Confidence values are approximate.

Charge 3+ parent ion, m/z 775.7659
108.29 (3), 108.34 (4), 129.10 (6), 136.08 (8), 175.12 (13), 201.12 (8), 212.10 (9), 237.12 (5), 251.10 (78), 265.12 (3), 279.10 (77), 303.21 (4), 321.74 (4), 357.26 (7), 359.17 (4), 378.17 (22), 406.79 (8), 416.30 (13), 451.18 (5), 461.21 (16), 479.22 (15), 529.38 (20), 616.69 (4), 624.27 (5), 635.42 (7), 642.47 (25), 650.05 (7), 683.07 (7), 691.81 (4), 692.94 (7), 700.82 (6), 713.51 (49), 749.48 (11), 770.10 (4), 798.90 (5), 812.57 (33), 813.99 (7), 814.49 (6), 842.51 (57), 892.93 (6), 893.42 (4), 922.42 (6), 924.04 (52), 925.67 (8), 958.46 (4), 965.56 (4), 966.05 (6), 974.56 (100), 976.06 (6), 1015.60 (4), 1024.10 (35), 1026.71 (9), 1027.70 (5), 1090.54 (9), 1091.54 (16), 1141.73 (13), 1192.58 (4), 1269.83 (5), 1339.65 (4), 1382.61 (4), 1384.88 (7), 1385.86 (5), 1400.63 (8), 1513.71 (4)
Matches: {"DYVTYGEIDKDTLVALILKR": "firm"}
PTMs: none; Molecular formula: C106H173N25O33; Backbone bonds with an ion: 18 of 19; Precursor neutral mass: 2324.276 Da
Assignments: 974.56 [y17^2+]; 251.10 [a2]; 279.10 [b2]; 842.51 [y15^2+]; 924.04 [y16^2+]; 713.51 [y6]; 1024.10 [y18^2+]; 812.57 [y7]; 642.47 [y5]; 378.17 [b3]; 529.38 [y4]; 461.21 [b4-18]; 479.22 [b4]; 1141.73 [y10]; 175.12 [y1]; 416.30 [y3]; 749.48 [y13^2+]; 1026.71 [y9]; 406.79 [y7^2+]; 136.08 [imm Y]; 201.12 [int VT]; 1400.63 [b12]; 635.42 [y11^2+]; 650.05 [y17^3+]; 692.94 [y12^2+]; 813.99 [y14^2+]; 357.26 [y6^2+]; 683.07 [y18^3+]; 966.05 [y17-17^2+]; 700.82 [b12^2+]; 624.27 [b5-18]; 237.12 [int TY-28]; 1269.83 [y11]; 451.18 [int TYGE]; 1382.61 [b12-18]; 691.81 [b12-18^2+]; 1513.71 [b13]; 303.21 [y2]; 965.56 [y17-18^2+]; 321.74 [y5^2+]; 265.12 [int TY]

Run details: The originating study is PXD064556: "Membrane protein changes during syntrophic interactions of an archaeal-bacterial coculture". The study covers Nitratidesulfovibrio vulgaris str. Hildenborough and Methanococcus maripaludis S2. Recorded for this sample: material: whole cells; medium: CCMA medium, anaerobic, 37 °C; time: stationary phase. The digest was prepared with trypsin. Spectra were acquired by HCD fragmentation; the instrument was Orbitrap Exploris 480.